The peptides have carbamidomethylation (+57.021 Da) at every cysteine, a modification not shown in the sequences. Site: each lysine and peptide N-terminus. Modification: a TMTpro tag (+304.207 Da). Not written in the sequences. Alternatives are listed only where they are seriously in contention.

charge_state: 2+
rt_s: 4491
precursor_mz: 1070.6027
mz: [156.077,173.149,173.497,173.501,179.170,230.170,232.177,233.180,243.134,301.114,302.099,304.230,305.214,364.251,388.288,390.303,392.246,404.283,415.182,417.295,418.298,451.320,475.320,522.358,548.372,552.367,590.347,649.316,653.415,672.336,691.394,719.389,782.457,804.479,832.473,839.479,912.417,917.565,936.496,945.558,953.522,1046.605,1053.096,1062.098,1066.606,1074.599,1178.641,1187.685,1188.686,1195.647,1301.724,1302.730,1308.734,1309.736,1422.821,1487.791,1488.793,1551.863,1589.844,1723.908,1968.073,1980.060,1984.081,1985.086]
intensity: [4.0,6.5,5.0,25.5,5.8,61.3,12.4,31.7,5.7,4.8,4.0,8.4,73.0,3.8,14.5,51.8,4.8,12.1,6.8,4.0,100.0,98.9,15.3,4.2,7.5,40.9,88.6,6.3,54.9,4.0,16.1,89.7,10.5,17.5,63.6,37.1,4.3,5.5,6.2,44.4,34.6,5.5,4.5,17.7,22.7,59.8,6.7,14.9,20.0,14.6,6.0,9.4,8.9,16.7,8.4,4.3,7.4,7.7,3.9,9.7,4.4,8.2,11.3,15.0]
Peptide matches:
1) IGDEILEINGETTK - 0.99
Molecular formula: C81[13C]14H160N18[15N]4O32 | Mass error: -0.5 ppm | Bonds covered: 13 of 13 | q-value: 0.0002 | Precursor neutral mass: 2139.191 Da | Residues whose order the peaks leave open: none
What each peak is:
451.320	y1+
552.367	y2+
653.415	y3+
782.457	y4+
839.479	y5+
953.522	y6+
1066.606	y7+
1195.647	y8+
1308.734	y9+
418.298	b1+
475.320	b2+
590.347	b3+
719.389	b4+
832.473	b5+
945.558	b6+
1074.599	b7+
1187.685	b8+
1301.724	b9+
1487.791	b11+
936.496	y6-NH3+
390.303	a1+
691.394	a4+
804.479	a5+
917.565	a6+
1046.605	a7+
1062.098	precursor-NH3++
243.134	int EI
301.114	int NGE
302.099	int GDE
415.182	int GDEI
305.214	tag ion
1188.686	b8+ isotope
1302.730	b9+ isotope
1488.793	b11+ isotope

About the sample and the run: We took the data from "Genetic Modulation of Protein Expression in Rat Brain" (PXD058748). Species of origin: Rattus norvegicus. Recorded for this sample: material: whole brain. The digestion used trypsin. MS2 spectra: HCD, acquired on Orbitrap Fusion.